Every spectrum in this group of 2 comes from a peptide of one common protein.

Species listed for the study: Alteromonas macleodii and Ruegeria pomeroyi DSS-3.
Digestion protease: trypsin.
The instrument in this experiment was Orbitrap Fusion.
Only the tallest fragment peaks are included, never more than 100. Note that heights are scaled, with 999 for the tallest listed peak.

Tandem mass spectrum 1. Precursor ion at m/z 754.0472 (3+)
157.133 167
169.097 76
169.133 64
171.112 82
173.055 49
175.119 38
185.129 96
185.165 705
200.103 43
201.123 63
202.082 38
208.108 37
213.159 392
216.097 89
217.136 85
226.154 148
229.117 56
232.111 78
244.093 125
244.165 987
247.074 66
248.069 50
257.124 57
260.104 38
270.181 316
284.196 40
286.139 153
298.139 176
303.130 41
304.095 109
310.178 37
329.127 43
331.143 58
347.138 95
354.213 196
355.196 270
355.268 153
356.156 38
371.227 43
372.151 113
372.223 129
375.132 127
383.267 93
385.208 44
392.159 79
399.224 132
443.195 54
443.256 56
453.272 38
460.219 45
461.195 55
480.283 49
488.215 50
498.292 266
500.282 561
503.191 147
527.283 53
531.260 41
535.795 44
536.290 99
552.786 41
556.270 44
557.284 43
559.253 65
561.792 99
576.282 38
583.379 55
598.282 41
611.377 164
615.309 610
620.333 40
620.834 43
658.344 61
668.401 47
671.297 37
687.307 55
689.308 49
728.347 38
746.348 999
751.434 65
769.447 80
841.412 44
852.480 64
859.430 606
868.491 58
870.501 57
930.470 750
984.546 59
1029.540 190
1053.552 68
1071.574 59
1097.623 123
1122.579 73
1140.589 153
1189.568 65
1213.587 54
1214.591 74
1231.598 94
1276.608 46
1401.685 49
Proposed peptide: VIGIDLGTTNSC[+57.0215]VAIMDGAQPK - 99%
Fragment matches: 157.133 int. AI-28; 171.112 int. IG; 173.055 int. DG; 185.129 int. AI; 185.165 a2; 200.103 int. AQ; 201.123 int. ID-28; 202.082 int. NS; 213.159 b2; 216.097 int. TN; 226.154 y2-18; 229.117 int. ID; 232.111 int. C[+57.0215]V-28; 244.093 int. DGA; 244.165 y2; 247.074 int. MD; 248.069 int. SC[+57.0215]; 257.124 int. GAQ; 260.104 int. C[+57.0215]V; 270.181 b3; 284.196 int. IGI; 286.139 int. GID; 303.130 int. TNS; 304.095 int. MDG; 329.127 int. SC[+57.0215]V-18; 331.143 int. C[+57.0215]VA; 347.138 int. SC[+57.0215]V; 354.213 y3-18; 355.196 y3-17; 355.268 a4; 372.151 int. DGAQ; 372.223 y3; 375.132 int. MDGA; 383.267 b4; 399.224 int. IGID; 443.256 y4; 480.283 b5-18; 498.292 b5; 500.282 y5; 583.379 a6; 598.282 y6-17; 611.377 b6; 615.309 y6; 668.401 b7; 687.307 y13-17^2; 728.347 y7-18; 746.348 y7; 751.434 b8-18; 769.447 b8; 852.480 b9-18; 859.430 y8; 870.501 b9; 930.470 y9; 1029.540 y10; 1053.552 b11-18; 1071.574 b11; 1189.568 y11; 1213.587 b12-18; 1214.591 b12-18 M+1; 1231.598 b12; 1276.608 y12

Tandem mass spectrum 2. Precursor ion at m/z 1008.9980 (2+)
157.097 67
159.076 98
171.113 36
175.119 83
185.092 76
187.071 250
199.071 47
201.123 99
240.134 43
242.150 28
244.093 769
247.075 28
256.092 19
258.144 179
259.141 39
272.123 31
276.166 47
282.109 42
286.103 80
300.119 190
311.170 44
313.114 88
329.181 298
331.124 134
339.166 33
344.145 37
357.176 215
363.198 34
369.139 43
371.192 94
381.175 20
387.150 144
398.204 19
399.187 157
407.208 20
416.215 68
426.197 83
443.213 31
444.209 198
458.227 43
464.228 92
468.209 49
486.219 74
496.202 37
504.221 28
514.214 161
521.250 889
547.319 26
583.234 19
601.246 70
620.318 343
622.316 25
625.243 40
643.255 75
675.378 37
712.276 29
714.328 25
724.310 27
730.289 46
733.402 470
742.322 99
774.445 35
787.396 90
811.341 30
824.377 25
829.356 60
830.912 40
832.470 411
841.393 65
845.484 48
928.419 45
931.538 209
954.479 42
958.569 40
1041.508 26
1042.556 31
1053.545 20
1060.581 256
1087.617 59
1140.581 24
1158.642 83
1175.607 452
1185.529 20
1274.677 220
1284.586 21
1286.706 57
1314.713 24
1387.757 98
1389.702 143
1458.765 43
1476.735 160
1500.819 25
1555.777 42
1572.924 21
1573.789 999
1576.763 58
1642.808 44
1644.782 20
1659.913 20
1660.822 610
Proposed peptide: DAGISPSDVDEVVLVGGMTR - 99%
Fragment matches: 157.097 int. VG; 159.076 a2; 171.113 int. GI; 175.119 y1; 185.092 int. SP; 187.071 b2; 201.123 int. IS; 240.134 int. GIS-18; 242.150 int. AGI; 244.093 b3; 258.144 int. GIS; 259.141 y2-17; 272.123 int. SPS; 276.166 y2; 282.109 int. PSD-18; 300.119 int. PSD; 329.181 a4; 339.166 b4-18; 344.145 int. VDE; 357.176 b4; 387.150 int. SPSD; 399.187 int. PSDV; 407.208 y3; 416.215 a5; 426.197 b5-18; 443.213 int. VDEV; 444.209 b5; 464.228 y4; 504.221 y5-17; 514.214 int. PSDVD; 521.250 y5; 620.318 y6; 643.255 int. PSDVDE; 733.402 y7; 787.396 y15^2; 824.377 b9-18; 830.912 y16^2; 832.470 y8; 931.538 y9; 1060.581 y10; 1175.607 y11; 1185.529 b12; 1274.677 y12; 1284.586 b13; 1389.702 y13; 1476.735 y14; 1555.777 y15-18; 1573.789 y15; 1642.808 y16-18; 1660.822 y16

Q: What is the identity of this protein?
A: Chaperone protein DnaK (dnaK, Q5LWJ6, Ruegeria pomeroyi).

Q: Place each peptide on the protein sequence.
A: VIGIDLGTTNSCVAIMDGAQPK (4-25), DAGISPSDVDEVVLVGGMTR (321-340).

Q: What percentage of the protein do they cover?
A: A total of 42 of 637 residues (7%).